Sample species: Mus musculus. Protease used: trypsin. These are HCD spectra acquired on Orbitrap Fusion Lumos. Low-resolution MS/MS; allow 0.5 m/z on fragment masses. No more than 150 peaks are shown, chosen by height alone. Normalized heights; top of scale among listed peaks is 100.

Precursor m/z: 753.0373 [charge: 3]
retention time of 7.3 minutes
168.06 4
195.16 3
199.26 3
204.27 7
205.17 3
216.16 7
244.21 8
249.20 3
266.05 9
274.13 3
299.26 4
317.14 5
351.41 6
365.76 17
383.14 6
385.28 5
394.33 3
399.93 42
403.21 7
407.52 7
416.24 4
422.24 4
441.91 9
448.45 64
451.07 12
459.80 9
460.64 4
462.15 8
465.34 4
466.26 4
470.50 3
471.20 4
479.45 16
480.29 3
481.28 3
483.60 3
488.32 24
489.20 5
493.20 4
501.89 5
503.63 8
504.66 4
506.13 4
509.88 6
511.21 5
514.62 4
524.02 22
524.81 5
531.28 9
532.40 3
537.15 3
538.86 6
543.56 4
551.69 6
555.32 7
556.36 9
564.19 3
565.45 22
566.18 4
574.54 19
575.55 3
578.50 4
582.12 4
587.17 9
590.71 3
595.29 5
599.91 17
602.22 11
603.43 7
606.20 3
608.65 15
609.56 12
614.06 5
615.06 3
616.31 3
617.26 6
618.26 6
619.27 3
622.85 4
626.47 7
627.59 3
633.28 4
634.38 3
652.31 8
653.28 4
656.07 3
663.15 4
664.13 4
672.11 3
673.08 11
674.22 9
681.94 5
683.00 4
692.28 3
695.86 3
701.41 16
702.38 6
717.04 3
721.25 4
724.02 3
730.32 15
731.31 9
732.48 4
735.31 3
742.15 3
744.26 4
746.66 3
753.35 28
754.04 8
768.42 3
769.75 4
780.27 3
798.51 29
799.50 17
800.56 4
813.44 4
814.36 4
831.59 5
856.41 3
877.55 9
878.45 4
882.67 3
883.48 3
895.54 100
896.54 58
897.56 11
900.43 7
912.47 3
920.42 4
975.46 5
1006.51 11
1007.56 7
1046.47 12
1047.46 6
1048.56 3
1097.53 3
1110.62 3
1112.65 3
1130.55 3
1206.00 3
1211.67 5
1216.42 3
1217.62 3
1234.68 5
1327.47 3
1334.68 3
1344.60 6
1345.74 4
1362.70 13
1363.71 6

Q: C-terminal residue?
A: It is lysine (K).

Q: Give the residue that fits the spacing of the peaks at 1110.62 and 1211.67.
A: The spacing of 101.05 matches threonine (T), whose residue mass is 101.05.

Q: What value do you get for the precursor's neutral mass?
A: 2256.090 Da, found by subtracting 1.00728 from the m/z and multiplying the difference by 3.

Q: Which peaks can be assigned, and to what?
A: 244.21 y2 +PK, 701.41 y7, 798.51 y8 +P, 399.93 y8++, 895.54 y9 +P, 448.45 y9++, 1110.62 y11 +SQ, 1211.67 y12 +T, 403.21 b3 +HQH, 531.28 b4 +Q, 602.22 b5 +A, 365.76 b6++ +Q, 459.80 b8++ +TS, 975.46 b9 +G, 488.32 b9++, 1046.47 b10 +A, 524.02 b10++, 574.54 b11++ +T, 1234.68 b12 +S, 1362.70 b13 +Q, 877.55 y9-H2O, 1006.51 y10-NH3, 813.44 b7-H2O, 900.43 b8-H2O, 565.45 b11-H2O++, 673.08 b13-H2O++, 266.05 b2 or b4++, 730.32 b6 or b14++, 532.40 b4 M+1, 799.50 y8 M+1, 896.54 y9 M+1, 1047.46 b10 M+1, 1363.71 b13 M+1

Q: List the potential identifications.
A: {"HQHQAQTSGATSQPPPSTTAPK": "99%"}